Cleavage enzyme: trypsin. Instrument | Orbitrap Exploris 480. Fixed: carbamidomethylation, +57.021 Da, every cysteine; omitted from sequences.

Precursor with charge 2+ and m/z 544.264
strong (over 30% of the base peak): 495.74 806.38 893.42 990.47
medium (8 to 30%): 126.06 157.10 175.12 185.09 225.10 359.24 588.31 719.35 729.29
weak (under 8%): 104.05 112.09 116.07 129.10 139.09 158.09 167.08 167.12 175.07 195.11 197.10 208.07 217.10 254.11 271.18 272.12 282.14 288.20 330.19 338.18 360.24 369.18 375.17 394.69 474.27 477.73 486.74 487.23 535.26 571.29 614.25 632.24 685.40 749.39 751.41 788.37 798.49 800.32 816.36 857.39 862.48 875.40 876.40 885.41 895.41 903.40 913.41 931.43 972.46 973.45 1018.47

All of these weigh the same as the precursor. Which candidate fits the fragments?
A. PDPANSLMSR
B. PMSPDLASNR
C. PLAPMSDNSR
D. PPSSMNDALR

Best fit: D

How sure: 99%
Fragment assignments: imm M (104.05) | imm R-NH3 (112.09) | int PS-CO (157.10) | y1-NH3+ (158.09) | int PS-H2O (167.08) | a2+ (167.12) | int SS (175.07) | y1+ (175.12) | int PS (185.09) | b2+ (195.11) | int PSS-H2O (254.11) | y2-NH3+ (271.18) | int PSS (272.12) | b3+ (282.14) | y2+ (288.20) | y3+ (359.24) | b4+ (369.18) | y7-H2O++ (394.69) | y4+ (474.27) | y9-H2O++ (486.74) | y9++ (495.74) | precursor-H2O++ (535.26) | y5-NH3+ (571.29) | y5+ (588.31) | int PSSMND (632.24) | y6+ (719.35) | b7+ (729.29) | y7-H2O+ (788.37) | b8+ (800.32) | y7+ (806.38) | y8-H2O+ (875.40) | y8-NH3+ (876.40) | a9+ (885.41) | y8+ (893.42) | b9-H2O+ (895.41) | b9+ (913.41) | y9-H2O+ (972.46) | y9-NH3+ (973.45) | y9+ (990.47)